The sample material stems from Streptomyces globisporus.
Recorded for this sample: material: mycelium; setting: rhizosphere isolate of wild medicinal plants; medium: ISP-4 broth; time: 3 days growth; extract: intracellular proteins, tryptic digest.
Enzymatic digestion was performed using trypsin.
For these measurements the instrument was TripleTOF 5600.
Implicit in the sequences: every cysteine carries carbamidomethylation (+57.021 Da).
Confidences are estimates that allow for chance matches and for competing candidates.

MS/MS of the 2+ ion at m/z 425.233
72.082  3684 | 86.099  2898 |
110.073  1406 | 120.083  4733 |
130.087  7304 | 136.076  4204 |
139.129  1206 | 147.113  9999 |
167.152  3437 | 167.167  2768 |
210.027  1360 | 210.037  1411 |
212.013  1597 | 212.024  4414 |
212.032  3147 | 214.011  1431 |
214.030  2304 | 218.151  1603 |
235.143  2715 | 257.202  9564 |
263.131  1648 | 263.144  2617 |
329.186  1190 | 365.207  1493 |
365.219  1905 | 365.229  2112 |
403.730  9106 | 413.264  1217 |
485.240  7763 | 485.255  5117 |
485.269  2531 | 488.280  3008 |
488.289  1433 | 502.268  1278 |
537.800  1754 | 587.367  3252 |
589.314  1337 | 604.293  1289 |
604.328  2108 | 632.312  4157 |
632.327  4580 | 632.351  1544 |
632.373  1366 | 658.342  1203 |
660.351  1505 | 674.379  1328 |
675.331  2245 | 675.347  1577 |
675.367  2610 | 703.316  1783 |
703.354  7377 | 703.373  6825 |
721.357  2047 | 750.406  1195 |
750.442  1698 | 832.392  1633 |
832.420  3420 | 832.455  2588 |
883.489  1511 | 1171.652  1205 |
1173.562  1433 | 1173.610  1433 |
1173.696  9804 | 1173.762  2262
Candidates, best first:
1. [Carbamyl]-GLRDFAK: 70%
Explained peaks:
| m/z | ion |
|---|---|
| 147.113 | y1 |
| 218.151 | y2 |
| 365.219 | y3 |
| 485.240 | b4 |
| 632.312 | b5 |
| 703.354 | b6 |
| 130.087 | y1-17 |
| 86.099 | imm(L/I) |
| 120.083 | imm(F) |